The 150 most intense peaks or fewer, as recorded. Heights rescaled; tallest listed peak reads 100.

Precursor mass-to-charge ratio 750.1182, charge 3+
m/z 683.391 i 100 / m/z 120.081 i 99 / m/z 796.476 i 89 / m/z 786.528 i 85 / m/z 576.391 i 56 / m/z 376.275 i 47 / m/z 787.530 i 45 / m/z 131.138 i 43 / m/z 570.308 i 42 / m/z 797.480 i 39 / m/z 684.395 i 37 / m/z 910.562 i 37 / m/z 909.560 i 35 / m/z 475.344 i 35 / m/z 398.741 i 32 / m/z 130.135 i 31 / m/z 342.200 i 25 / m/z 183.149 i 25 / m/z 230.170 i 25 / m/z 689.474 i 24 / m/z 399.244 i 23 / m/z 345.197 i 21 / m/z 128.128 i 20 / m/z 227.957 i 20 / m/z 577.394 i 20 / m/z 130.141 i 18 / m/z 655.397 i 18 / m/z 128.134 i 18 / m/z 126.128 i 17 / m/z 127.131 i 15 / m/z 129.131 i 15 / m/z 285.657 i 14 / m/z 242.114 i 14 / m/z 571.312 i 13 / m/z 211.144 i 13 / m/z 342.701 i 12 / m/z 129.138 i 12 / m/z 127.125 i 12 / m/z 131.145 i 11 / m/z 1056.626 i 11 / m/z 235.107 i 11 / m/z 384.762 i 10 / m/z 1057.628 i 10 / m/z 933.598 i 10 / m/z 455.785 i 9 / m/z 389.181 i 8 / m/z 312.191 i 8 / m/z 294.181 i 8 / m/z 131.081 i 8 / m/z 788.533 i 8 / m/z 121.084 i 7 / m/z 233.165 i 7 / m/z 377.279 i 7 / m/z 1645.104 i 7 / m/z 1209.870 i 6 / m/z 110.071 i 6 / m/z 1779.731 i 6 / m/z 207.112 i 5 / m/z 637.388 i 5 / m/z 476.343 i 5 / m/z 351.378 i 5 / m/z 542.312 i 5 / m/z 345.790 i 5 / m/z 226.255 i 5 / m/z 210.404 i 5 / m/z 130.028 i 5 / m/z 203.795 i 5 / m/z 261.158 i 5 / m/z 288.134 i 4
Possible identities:
1) (+229.16)-DPQILLFSATFPLTVK(+229.16) (99%)
Modifications: a TMT 6/10/11-plex tag on the N-terminus and a TMT 6/10/11-plex tag on K16 | Molecular formula: C102[13C]8H176N20[15N]2O27 | Intensity explained: 84% | Bond coverage: 12 of 15 | Source protein: ATP-dependent RNA helicase me31b (me31B, P23128) | Location: 231-246 | Species: Drosophila melanogaster | Measured neutral mass: 2247.333 Da | Order taken from the database: P2-Q3, S8-T10
Peak annotations: 376.275 y1 | 475.344 y2 | 576.391 y3 | 689.474 y4 | 786.528 y5 | 933.598 y6 | 345.197 b1 | 570.308 b3 | 683.391 b4 | 796.476 b5 | 909.560 b6 | 1056.626 b7 | 384.762 y5-H2O^2+ | 542.312 a3 | 655.397 a4 | 183.149 PL-CO internal | 207.112 FS-CO internal | 211.144 PL internal | 233.165 LF-CO internal | 235.107 FS internal | 261.158 LF internal | 294.181 PLT-H2O internal | 312.191 PLT internal | 120.081 imm F | 230.170 tag ion | 126.128 reporter ion | 127.125 reporter ion | 127.131 reporter ion | 128.128 reporter ion | 128.134 reporter ion | 129.131 reporter ion | 129.138 reporter ion | 130.135 reporter ion | 130.141 reporter ion | 131.138 reporter ion | 131.145 reporter ion | 121.084 imm F isotope | 377.279 y1 isotope | 476.343 y2 isotope | 571.312 b3 isotope | 577.394 y3 isotope | 684.395 b4 isotope | 787.530 y5 isotope | 788.533 y5 2nd isotope | 797.480 b5 isotope | 910.562 b6 isotope | 1057.628 b7 isotope

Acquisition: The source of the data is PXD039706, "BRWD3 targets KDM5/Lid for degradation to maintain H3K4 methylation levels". Sample from Drosophila melanogaster. Experimental condition: material: embryos; time: 18-24 h after egg laying; extract: anti-HA immunoprecipitation; mixed conditions: BRWD3-HA IP and Oregon-R control IP, 3 replicates each. Protease for the digest: trypsin. Note that the data were acquired on Orbitrap Fusion with HCD fragmentation.